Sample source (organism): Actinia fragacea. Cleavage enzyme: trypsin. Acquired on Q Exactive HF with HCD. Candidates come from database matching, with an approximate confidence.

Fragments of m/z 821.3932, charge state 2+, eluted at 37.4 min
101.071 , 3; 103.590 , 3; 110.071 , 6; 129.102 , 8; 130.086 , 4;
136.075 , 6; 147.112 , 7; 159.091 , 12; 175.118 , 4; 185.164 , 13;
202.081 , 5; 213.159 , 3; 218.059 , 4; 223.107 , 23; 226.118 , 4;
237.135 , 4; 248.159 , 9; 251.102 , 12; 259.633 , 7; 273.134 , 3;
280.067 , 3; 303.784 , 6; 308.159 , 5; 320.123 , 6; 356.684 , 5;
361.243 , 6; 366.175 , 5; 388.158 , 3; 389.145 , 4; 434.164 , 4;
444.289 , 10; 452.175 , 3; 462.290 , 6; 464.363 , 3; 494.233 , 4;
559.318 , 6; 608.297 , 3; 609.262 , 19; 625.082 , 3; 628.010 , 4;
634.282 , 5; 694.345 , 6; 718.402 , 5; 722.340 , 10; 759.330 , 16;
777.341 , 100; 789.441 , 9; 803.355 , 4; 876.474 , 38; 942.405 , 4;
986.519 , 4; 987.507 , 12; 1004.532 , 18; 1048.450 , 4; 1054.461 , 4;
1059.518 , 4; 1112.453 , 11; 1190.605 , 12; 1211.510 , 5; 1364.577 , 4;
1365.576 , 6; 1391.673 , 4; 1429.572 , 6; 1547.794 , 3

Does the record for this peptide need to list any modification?
No, there is none to report.

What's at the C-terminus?
Lysine (K)

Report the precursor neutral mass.
1640.772 Da; that is (m/z − 1.00728) times 2.

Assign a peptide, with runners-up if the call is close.
SYSNWQSAQQTLTK 99%

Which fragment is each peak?
147.11 -> y1 +K | 248.16 -> y2 +T | 361.24 -> y3 +L | 462.29 -> y4 +T | 718.40 -> y6 +QQ | 789.44 -> y7 +A | 876.47 -> y8 +S | 1004.53 -> y9 +Q | 1190.61 -> y10 +W | 1391.67 -> y12 +SN | 251.10 -> b2 +SY | 452.18 -> b4 +SN | 129.10 -> y1-H2O | 130.09 -> y1-NH3 | 986.52 -> y9-H2O | 987.51 -> y9-NH3 | 320.12 -> b3-H2O | 434.16 -> b4-H2O | 223.11 -> a2 | 388.16 -> int SNW | 101.07 -> immonium Q | 136.08 -> immonium Y | 159.09 -> immonium W

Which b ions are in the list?
b2 and b4.

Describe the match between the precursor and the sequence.
The theoretical m/z is 821.3970, which gives an error of -4.6 ppm.